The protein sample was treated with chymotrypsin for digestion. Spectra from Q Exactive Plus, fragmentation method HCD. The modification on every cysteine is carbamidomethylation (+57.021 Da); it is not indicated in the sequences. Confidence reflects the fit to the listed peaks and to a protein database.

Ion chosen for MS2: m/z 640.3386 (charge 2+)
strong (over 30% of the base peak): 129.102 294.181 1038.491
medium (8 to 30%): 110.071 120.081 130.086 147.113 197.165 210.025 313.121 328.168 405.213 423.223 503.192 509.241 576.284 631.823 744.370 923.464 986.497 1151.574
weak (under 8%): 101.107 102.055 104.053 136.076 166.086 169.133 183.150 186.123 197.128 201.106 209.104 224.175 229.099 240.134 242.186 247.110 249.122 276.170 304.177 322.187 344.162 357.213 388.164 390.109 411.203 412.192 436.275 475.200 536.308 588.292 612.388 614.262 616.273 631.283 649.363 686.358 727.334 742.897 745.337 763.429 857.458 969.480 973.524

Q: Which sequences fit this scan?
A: KIDCNLLEFK
Reliability: 0.99

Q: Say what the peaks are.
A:
129.102: y1-H2O
294.181: y2
1038.491: y8
120.081: imm. F
147.113: y1
1151.574: y9
986.497: b8
130.086: y1-NH3
503.192: internal IDCN
923.464: y7
423.223: y3
405.213: y3-H2O
744.370: b6
631.823: parent-NH3++
536.308: y4
857.458: b7
357.213: b3
276.170: y2-H2O
101.107: a1
242.186: b2
102.055: imm. E
763.429: y6
390.109: internal DCN
224.175: b2-H2O
614.262: b5-NH3
631.283: b5
388.164: internal CNL

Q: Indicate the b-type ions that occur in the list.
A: b2, b3, b5, b6, b7 and b8.